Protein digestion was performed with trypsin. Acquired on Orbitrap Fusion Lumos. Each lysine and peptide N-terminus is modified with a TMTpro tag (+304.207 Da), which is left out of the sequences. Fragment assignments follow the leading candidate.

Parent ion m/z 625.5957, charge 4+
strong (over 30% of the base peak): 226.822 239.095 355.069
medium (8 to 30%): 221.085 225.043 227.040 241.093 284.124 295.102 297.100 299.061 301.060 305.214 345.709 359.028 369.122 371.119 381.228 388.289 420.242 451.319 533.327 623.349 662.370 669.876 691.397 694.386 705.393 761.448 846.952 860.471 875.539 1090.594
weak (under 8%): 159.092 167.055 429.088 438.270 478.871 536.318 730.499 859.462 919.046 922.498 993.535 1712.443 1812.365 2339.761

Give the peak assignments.
- internal-PAD, 284.124
- tag ion, 305.214
- b1, 420.242
- b2, 533.327
- y4, 536.318
- y5, 623.349
- b3, 662.370
- b6²⁺, 669.876
- y6, 694.386
- b7²⁺, 705.393
- b10²⁺, 846.952
- y8, 922.498
- y9, 993.535
- y10, 1090.594

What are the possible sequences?
DIEEDKAPADLASTFLR
Est. probability: 99%

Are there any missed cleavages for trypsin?
The number of missed sites is 1: after K6.